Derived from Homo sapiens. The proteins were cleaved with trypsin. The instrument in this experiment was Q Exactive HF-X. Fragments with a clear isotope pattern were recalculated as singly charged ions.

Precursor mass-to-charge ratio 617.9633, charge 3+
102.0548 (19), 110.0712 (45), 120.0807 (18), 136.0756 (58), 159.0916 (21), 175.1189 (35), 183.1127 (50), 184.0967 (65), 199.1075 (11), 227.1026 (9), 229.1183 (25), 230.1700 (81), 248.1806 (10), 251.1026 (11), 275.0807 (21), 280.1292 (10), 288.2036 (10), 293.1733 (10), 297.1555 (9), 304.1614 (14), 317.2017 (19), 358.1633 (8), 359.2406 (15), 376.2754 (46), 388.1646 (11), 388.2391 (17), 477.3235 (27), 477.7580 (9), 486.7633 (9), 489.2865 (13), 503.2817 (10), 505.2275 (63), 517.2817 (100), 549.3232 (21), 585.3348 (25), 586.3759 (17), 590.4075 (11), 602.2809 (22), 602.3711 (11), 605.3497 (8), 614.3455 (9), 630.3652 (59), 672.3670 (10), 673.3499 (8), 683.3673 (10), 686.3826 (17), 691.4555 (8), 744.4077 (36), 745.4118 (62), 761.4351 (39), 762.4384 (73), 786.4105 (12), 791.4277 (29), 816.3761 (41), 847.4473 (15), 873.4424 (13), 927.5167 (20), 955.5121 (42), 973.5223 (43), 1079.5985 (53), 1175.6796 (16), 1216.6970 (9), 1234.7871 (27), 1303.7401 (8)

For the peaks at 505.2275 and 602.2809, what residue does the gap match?
The spacing comes out at 97.0534. That corresponds to proline (P), residue mass 97.0528.

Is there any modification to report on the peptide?
Yes. To be listed: a TMT 6/10/11-plex tag on the N-terminus and carbamidomethylation on C1.

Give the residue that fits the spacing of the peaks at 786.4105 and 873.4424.
The spacing of 87.0319 matches serine (S), whose residue mass is 87.0320.

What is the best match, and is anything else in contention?
(tmt)-C(cam)DPVDYSNSPEALR, probability 99%

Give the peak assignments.
immonium E = 102.0548, immonium Y = 136.0756, y1+ = 175.1189, cleaved tag = 230.1700, y2+ = 288.2036, y5++ = 293.1733, y3+ = 359.2406, b2+ = 505.2275, y5+ = 585.3348, b3+ = 602.2809, y6+ = 672.3670, y7+ = 786.4105, b5+ = 816.3761, y8+ = 873.4424

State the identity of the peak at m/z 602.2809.
The annotation at m/z 602.2809 is b3+, which stands for the first 3 residues (CDP), charge 1+.